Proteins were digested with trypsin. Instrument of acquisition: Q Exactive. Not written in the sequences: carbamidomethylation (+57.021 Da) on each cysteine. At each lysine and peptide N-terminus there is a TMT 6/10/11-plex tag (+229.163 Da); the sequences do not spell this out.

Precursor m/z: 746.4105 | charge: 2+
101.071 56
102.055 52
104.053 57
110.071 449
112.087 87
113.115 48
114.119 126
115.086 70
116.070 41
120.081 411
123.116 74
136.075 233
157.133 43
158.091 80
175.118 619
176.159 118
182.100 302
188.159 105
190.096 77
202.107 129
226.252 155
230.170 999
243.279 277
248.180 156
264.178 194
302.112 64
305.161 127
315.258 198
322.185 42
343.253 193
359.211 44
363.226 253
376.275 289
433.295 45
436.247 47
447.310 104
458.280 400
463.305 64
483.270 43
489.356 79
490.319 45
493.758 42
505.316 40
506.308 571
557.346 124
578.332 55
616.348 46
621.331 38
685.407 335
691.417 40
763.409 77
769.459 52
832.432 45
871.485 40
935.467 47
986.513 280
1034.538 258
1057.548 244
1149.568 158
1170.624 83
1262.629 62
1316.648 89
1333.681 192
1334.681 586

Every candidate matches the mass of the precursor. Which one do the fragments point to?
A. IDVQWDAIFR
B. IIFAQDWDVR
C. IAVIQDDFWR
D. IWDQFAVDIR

Answer: A
Ion matches (b and y): 15 for A, 3 for B, 3 for C and 3 for D.

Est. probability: 99%
Matched peaks: 101.071 [imm Q], 112.087 [imm R-17], 120.081 [imm F], 158.091 [y1-17], 175.118 [y1], 230.170 [cleaved tag], 302.112 [internal WD], 305.161 [y2-17], 315.258 [a1], 322.185 [y2], 343.253 [b1], 458.280 [b2], 506.308 [y4], 557.346 [b3], 621.331 [y5], 685.407 [b4], 871.485 [b5], 935.467 [y7], 986.513 [b6], 1034.538 [y8], 1057.548 [b7], 1149.568 [y9], 1170.624 [b8]